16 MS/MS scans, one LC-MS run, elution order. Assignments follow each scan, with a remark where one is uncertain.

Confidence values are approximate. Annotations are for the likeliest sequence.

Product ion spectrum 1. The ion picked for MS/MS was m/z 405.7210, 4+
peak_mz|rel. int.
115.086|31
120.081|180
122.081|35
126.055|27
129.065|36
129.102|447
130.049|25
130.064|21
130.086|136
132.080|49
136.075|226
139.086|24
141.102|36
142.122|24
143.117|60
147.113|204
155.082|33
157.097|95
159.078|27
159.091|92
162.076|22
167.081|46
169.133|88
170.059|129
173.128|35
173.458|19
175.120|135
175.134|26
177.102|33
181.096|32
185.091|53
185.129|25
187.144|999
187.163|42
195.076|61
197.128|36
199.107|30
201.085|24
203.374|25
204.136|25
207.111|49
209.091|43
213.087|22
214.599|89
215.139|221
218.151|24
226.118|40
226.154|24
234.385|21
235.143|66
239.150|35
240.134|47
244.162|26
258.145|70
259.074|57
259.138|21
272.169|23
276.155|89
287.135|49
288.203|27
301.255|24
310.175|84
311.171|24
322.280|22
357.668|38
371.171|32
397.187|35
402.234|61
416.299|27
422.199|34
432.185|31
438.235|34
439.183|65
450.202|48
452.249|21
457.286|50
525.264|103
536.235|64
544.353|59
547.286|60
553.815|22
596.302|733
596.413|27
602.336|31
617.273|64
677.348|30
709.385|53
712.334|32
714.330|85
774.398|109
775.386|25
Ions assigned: nothing assigned
Assignment: not identified
Precursor neutral mass: 1618.855 Da

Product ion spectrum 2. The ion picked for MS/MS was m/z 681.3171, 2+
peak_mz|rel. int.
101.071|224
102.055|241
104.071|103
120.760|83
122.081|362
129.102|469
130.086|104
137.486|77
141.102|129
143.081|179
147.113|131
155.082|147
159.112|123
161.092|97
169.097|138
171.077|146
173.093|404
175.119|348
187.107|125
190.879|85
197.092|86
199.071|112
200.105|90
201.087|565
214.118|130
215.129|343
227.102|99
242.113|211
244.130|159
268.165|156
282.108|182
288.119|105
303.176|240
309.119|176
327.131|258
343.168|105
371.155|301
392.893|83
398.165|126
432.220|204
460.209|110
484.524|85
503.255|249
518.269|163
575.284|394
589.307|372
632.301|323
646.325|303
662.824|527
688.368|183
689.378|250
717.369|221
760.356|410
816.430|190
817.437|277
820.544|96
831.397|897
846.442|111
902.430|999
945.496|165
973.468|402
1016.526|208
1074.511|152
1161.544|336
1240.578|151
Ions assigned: 175.119 y1, 303.176 y3, 432.220 y4, 503.255 y5, 632.301 y6, 760.356 y7, 831.397 y8, 902.430 y9, 973.468 y10, 460.209 b5, 371.155 b4-H2O, 214.118 internal-AAA, 288.119 internal-ESA, 101.071 Q immonium, 102.055 E immonium
Assignment: TESAAAAQEAEGAR (prob. 0.99)
Modified residues: none | Explained intensity: 34% | Cleavages seen: 9 of 13 | Precursor neutral mass: 1360.620 Da | Residues the ladder does not order: T1-A4, G12-A13

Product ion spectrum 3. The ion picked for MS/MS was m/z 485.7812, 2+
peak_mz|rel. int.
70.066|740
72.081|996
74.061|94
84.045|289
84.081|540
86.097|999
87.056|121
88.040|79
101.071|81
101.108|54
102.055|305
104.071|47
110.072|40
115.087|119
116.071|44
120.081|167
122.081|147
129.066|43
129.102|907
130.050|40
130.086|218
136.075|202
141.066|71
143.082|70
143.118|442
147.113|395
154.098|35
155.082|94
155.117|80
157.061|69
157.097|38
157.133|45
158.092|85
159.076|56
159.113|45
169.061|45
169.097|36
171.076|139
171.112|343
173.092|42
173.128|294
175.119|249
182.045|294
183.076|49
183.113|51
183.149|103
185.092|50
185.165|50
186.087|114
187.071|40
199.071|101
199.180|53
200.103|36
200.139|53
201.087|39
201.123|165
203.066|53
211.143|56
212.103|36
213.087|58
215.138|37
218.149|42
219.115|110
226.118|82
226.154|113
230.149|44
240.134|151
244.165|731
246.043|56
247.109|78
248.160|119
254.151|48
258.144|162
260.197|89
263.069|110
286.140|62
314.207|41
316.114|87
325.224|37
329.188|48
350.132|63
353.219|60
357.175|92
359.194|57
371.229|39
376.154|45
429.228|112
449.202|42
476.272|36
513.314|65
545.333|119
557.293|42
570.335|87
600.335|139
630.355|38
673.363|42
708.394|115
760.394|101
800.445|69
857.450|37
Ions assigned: nothing assigned
Assignment: no peptide assigned
Precursor neutral mass: 969.548 Da

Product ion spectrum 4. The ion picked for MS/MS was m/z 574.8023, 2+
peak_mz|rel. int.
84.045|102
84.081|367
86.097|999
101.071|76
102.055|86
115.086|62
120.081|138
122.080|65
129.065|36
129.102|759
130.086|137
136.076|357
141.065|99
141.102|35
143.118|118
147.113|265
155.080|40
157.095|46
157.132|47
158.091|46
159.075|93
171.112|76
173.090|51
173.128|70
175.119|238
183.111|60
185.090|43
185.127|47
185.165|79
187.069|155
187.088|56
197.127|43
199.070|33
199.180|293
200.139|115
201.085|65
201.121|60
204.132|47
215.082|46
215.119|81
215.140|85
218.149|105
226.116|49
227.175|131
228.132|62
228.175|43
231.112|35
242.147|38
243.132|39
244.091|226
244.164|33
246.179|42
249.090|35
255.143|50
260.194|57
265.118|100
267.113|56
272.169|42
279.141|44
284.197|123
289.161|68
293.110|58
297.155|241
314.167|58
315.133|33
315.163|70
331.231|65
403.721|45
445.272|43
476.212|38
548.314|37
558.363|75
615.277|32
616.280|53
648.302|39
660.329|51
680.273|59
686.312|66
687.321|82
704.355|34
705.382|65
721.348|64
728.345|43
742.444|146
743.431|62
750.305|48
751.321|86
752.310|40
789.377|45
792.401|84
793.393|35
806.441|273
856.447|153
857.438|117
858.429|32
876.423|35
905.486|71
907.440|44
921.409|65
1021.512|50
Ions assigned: 147.113 y1, 218.149 y2, 331.231 y3, 445.272 y4, 558.363 y5, 705.382 y6, 806.441 y7, 403.721 y7++, 187.069 b2, 244.091 b3, 129.102 y1-H2O, 130.086 y1-NH3, 200.139 y2-H2O, 201.121 y2-NH3, 742.444 y7-CH4SO, 686.312 b7-H2O, 159.075 a2, 476.212 internal-TM[Oxidation]LN, 84.081 K-NH3 immonium, 86.097 L/I immonium
Assignment: ADGVTM[Oxidation]LNLAK (prob. 0.99)
Modified residues: oxidation on M6 | Explained intensity: 42% | Cleavages seen: 9 of 10 | Precursor neutral mass: 1147.590 Da | Residues the ladder does not order: A1-D2

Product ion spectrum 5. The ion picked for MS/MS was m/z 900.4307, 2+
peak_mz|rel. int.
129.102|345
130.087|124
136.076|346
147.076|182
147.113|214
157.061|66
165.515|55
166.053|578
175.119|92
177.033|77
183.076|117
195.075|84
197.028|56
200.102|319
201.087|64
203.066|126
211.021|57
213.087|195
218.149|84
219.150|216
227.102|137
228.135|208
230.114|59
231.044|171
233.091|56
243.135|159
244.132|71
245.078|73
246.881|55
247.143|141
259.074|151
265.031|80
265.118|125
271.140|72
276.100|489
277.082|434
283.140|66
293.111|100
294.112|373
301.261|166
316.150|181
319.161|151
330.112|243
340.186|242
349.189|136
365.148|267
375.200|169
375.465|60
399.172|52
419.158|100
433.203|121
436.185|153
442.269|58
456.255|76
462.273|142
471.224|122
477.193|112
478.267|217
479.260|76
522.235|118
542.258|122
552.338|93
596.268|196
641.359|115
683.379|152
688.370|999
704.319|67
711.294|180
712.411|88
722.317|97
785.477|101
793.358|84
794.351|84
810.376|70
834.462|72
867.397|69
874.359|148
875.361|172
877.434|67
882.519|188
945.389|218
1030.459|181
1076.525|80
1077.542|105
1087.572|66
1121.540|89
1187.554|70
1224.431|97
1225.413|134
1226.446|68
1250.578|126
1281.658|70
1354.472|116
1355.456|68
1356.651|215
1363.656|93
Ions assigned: nothing assigned
Assignment: none found
Precursor neutral mass: 1798.847 Da

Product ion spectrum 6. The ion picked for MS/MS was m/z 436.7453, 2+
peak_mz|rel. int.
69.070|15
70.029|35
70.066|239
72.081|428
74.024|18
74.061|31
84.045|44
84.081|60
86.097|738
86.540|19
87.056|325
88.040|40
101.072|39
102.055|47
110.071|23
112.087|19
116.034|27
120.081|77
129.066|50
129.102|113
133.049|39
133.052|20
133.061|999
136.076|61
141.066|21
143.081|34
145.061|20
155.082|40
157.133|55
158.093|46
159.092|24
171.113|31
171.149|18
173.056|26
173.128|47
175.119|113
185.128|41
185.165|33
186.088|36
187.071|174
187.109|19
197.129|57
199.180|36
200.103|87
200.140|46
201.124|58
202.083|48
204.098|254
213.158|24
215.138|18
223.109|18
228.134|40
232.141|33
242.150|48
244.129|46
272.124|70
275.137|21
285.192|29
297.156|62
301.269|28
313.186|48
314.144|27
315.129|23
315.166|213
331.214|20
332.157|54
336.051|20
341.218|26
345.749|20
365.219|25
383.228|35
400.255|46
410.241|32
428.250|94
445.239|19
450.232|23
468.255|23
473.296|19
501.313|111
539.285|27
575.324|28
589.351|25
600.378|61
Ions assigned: 133.061 y1, 204.098 y2, 275.137 y3, 332.157 y4, 445.239 y5, 201.124 b2, 315.166 b3, 428.250 b4, 116.034 y1-NH3, 186.088 y2-H2O, 187.071 y2-NH3, 314.144 y4-H2O, 315.129 y4-NH3, 297.156 b3-H2O, 410.241 b4-H2O, 173.128 a2, 400.255 a4, 101.072 internal-GA-CO, 129.066 internal-GA, 143.081 internal-AA, 171.113 internal-LG, 200.103 internal-GAA, 200.140 internal-NL-CO, 202.083 internal-SN, 228.134 internal-NL, 242.150 internal-LGA, 313.186 internal-LGAA, 341.218 internal-NLL, 86.097 L/I immonium, 87.056 N immonium
Assignment: ISNLLGAAN (prob. 0.98)
Modified residues: none | Explained intensity: 59% | Cleavages seen: 7 of 8 | Precursor neutral mass: 871.476 Da | Residues the ladder does not order: I1-S2

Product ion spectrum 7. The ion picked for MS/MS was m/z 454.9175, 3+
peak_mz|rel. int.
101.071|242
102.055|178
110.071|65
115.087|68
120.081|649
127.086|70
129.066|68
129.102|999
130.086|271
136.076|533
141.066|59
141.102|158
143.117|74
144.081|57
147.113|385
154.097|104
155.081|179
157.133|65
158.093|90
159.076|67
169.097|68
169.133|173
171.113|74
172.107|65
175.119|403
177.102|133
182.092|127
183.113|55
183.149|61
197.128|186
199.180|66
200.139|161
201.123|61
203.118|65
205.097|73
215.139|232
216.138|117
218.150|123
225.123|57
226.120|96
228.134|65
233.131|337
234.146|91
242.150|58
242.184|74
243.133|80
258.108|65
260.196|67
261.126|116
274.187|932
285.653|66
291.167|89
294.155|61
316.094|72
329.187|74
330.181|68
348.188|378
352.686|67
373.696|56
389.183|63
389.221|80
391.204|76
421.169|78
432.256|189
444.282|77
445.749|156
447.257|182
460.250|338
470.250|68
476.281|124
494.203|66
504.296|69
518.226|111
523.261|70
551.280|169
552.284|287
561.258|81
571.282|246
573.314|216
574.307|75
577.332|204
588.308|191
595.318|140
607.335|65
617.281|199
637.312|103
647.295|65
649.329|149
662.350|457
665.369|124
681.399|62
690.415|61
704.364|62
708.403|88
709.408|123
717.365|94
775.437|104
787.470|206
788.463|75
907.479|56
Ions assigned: 175.119 y1, 274.187 y2, 460.250 y4, 588.308 y5, 242.184 b2, 662.350 b6, 775.437 b7, 158.093 y1-NH3, 571.282 y5-NH3, 285.653 y5-H2O++, 421.169 internal-FTGD, 101.071 Q immonium, 120.081 F immonium
Assignment: KLFTGDLQADVR (prob. 0.95)
Modified residues: none | Explained intensity: 26% | Cleavages seen: 6 of 11 | Precursor neutral mass: 1361.731 Da | Residues the ladder does not order: K1-L2, F3-D6, A9-D10

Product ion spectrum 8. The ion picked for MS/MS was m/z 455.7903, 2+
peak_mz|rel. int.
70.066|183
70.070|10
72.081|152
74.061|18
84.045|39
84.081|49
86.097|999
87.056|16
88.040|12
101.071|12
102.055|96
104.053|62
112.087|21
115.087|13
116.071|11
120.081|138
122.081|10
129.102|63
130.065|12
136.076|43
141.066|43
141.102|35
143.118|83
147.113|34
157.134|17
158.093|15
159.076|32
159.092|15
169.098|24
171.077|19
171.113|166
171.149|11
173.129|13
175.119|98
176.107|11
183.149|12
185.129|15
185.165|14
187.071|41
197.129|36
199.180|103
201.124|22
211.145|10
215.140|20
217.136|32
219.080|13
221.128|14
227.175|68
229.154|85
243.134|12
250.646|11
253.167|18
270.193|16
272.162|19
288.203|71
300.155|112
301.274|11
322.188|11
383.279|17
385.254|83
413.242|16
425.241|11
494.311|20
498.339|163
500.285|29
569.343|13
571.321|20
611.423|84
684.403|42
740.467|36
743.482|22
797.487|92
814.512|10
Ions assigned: 175.119 y1, 288.203 y2, 500.285 y4, 250.646 y4++, 571.321 y5, 684.403 y6, 797.487 y7, 227.175 b2, 158.093 y1-NH3, 270.193 y2-H2O, 199.180 a2, 141.102 internal-AP-CO, 157.134 internal-LA-CO, 169.098 internal-AP, 185.129 internal-LA, 70.066 P immonium, 86.097 L/I immonium, 88.040 D immonium, 112.087 R-NH3 immonium
Assignment: LLLAPDLR (prob. 0.70) or LIEPGLLR (prob. 0.15) or none of these (prob. 0.15)
The fragments do not clearly separate these candidates.
Precursor neutral mass: 909.566 Da

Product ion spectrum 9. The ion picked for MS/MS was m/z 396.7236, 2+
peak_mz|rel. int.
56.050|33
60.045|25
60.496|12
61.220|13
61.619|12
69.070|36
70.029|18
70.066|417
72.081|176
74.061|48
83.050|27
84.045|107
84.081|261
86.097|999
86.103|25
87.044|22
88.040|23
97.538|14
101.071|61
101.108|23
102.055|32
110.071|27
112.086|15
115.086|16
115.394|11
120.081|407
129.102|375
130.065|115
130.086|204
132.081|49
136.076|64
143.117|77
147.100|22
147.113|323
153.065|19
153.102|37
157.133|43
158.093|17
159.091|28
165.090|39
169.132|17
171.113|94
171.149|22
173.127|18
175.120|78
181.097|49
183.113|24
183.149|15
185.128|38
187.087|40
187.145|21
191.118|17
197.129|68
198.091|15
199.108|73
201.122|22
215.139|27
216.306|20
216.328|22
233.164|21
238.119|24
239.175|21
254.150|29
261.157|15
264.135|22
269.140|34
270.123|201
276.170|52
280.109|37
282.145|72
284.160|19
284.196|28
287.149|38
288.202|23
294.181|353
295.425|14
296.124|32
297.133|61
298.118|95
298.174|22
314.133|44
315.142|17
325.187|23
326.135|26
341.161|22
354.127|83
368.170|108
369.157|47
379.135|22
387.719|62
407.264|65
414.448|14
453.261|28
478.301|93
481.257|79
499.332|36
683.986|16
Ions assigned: nothing assigned
Assignment: unidentified
Precursor neutral mass: 791.433 Da

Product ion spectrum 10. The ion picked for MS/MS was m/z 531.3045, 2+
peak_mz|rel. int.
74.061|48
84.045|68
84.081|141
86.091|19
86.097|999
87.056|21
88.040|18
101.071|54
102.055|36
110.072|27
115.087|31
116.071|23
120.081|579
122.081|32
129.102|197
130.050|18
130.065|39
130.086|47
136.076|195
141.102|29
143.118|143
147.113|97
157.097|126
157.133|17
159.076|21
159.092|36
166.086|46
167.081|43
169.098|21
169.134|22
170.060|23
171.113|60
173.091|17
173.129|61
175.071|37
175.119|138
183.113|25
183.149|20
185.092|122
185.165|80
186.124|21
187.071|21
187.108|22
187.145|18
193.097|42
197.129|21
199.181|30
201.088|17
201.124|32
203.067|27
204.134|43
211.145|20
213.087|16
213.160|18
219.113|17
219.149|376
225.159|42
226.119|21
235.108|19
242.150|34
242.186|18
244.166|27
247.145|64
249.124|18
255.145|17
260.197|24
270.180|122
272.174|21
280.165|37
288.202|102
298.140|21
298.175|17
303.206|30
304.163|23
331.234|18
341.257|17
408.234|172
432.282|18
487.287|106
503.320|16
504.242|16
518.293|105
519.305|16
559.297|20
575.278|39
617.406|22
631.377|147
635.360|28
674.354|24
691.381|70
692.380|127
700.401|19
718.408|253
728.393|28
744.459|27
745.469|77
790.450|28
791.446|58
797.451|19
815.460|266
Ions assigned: 175.119 y1, 288.202 y2, 518.293 y4, 631.377 y5, 718.408 y6, 815.460 y7, 408.234 y7++, 247.145 b2, 700.401 y6-H2O, 797.451 y7-H2O, 219.149 a2, 157.097 internal-PS-CO, 167.081 internal-PS-H2O, 169.134 internal-VP-CO, 173.129 internal-SL-CO, 183.113 internal-SL-H2O, 185.092 internal-PS, 197.129 internal-VP, 201.124 internal-SL, 280.165 internal-PSL-H2O, 298.175 internal-PSL, 74.061 T immonium, 84.045 E-H2O immonium, 86.097 L/I immonium, 102.055 E immonium, 120.081 F immonium
Assignment: FVPSLTELR (prob. 0.85) or none of these (prob. 0.15)
Modified residues: none | Explained intensity: 56% | Cleavages seen: 6 of 8 | Precursor neutral mass: 1060.594 Da | Residues the ladder does not order: F1-V2, T6-E7

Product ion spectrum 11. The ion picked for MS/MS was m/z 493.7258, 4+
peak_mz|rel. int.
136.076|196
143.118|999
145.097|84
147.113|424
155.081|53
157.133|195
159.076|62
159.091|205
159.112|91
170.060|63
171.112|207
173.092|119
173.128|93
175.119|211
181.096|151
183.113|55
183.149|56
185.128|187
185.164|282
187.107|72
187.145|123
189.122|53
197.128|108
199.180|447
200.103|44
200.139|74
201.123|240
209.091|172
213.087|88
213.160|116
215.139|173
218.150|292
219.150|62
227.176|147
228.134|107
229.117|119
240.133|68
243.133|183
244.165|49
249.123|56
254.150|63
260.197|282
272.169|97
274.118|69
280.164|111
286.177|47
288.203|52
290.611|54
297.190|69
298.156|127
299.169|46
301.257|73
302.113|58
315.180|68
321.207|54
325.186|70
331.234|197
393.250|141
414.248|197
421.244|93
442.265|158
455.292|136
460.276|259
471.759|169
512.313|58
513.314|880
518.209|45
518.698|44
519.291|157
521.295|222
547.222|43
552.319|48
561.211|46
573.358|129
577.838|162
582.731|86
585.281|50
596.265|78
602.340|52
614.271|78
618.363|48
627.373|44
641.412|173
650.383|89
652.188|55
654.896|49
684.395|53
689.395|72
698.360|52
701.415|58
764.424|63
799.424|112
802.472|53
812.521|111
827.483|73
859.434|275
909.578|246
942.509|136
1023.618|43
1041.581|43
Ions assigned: nothing assigned
Assignment: none found
Precursor neutral mass: 1970.874 Da

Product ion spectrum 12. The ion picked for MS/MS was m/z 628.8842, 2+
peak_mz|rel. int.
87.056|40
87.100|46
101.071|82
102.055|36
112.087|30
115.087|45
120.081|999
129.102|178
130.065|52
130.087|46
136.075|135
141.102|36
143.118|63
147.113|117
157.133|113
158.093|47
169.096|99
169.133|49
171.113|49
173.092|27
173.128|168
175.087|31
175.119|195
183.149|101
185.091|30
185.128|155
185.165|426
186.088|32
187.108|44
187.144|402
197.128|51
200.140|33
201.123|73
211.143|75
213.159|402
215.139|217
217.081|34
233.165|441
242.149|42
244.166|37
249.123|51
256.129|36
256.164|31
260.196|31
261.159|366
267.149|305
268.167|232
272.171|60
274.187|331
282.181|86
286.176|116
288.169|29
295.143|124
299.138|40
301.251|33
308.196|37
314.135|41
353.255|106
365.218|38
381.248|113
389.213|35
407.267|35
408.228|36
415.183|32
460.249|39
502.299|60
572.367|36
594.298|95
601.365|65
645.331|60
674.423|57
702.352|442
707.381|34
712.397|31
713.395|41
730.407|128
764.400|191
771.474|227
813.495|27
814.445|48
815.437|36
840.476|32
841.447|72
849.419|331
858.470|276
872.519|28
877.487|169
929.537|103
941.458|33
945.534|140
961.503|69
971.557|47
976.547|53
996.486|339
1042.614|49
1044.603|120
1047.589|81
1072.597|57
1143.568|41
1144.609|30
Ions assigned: 147.113 y1, 365.218 y3, 674.423 y6, 771.474 y7, 945.534 y9, 1044.603 y10, 213.159 b2, 129.102 y1-H2O, 130.087 y1-NH3, 381.248 b4-H2O, 185.165 a2, 308.196 internal-PPL, 407.267 internal-PPLV, 120.081 F immonium
Assignment: VLVSSPPLVAFK (prob. 0.75) or none of these (prob. 0.25)
Precursor neutral mass: 1255.754 Da

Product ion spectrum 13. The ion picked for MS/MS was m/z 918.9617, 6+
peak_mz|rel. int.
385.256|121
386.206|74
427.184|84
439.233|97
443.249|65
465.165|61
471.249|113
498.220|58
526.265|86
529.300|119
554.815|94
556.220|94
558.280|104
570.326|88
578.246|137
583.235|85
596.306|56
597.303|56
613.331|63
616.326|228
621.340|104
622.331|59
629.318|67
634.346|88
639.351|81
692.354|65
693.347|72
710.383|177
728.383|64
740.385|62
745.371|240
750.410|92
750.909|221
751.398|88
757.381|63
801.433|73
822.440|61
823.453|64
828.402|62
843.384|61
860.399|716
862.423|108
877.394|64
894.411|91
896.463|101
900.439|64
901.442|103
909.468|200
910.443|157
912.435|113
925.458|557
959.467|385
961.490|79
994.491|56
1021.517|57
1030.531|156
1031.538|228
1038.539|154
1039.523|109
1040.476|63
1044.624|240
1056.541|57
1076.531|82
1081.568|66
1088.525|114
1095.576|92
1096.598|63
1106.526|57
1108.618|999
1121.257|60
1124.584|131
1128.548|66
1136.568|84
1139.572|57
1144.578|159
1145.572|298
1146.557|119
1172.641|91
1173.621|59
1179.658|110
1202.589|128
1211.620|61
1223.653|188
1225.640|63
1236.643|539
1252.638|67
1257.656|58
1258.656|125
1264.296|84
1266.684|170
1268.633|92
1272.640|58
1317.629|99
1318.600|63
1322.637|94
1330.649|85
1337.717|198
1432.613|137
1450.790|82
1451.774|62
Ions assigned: nothing assigned
Assignment: unidentified
Precursor neutral mass: 5507.727 Da

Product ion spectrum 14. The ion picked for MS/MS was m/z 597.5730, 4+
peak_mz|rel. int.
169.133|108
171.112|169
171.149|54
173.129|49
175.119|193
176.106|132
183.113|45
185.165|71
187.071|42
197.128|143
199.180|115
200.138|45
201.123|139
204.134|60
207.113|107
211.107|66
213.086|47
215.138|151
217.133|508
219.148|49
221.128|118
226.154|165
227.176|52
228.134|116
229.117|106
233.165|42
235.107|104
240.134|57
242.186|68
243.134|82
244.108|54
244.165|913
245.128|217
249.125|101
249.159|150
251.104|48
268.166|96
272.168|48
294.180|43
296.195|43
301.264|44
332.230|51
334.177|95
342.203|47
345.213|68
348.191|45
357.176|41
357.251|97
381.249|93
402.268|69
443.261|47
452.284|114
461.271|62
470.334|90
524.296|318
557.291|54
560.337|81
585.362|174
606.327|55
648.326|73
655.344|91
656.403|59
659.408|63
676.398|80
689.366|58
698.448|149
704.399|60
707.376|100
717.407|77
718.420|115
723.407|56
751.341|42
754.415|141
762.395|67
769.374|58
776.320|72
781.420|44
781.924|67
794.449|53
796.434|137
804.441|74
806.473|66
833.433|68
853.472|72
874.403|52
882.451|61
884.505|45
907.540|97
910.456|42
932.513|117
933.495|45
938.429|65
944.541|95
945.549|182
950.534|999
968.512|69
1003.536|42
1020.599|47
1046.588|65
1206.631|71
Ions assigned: 244.165 y2, 357.251 y3, 470.334 y4, 585.362 y5, 698.448 y6, 884.505 y8, 171.112 b2, 334.177 b3, 704.399 b6, 932.513 b8, 1003.536 b9, 226.154 y2-H2O, 833.433 y15-H2O++, 796.434 parent+++
Assignment: VAYLKELDAKEENGELDLLPK (prob. 0.99)
Modified residues: none | Explained intensity: 22% | Cleavages seen: 11 of 20 | Precursor neutral mass: 2386.263 Da | Residues the ladder does not order: V1-A2, L4-E6, L7-D8, K10-N13, G14-E15, P20-K21

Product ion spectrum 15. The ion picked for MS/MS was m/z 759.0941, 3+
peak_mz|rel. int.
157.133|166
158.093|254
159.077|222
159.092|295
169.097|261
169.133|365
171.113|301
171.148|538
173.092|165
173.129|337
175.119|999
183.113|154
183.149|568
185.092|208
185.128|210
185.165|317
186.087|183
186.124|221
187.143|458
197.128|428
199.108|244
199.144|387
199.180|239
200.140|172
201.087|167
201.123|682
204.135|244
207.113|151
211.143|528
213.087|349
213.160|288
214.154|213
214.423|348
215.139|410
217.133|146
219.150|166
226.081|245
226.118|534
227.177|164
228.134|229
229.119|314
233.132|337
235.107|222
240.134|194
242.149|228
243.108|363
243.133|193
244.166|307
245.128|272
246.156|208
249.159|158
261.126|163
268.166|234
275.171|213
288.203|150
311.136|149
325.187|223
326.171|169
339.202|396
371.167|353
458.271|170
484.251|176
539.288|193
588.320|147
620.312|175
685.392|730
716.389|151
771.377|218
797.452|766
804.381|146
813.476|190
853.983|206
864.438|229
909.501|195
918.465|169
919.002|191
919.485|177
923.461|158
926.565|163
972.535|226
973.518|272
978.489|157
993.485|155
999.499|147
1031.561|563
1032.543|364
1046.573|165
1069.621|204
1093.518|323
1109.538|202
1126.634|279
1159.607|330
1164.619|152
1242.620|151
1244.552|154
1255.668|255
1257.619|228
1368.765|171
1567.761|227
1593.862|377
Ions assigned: 204.135 y2, 275.171 y3, 685.392 y7, 813.476 y8, 926.565 y9, 1126.634 y11, 1255.668 y12, 1368.765 y13, 1593.862 y15, 797.452 y15++, 853.983 y16++, 199.144 b2, 186.124 y2-H2O, 909.501 y17-NH3++, 973.518 y18-NH3++, 171.148 a2
Assignment: VVNQQLPQLEAELKPLAEAGK (prob. 0.98)
Modified residues: none | Explained intensity: 19% | Cleavages seen: 11 of 20 | Precursor neutral mass: 2274.260 Da | Residues the ladder does not order: N3-Q5, P7-Q8, A11-E12, P15-E18, G20-K21

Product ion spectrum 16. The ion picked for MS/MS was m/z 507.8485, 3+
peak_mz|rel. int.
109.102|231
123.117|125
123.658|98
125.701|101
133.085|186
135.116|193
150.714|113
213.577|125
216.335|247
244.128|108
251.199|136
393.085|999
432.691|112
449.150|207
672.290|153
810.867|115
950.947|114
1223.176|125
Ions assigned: nothing assigned
Assignment: no reliable match
Precursor neutral mass: 1520.524 Da

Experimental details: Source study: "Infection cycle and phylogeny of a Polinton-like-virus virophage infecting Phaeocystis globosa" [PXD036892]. The study isolates and characterises a virophage (PgVV-14T) that co-infects the alga Phaeocystis globosa together with the giant virus PgV-14T. Proteomics was done on purified viral particles, a virophage-only lysate, and infected versus control cells at early, middle and late infection (4, 6 and 8 h). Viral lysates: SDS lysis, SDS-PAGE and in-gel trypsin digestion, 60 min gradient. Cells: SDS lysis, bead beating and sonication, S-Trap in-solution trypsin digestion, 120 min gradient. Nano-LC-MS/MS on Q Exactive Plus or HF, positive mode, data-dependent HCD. Sample conditions: method: Q Exactive HF. Protein cleavage by trypsin. Fragmentation type: HCD.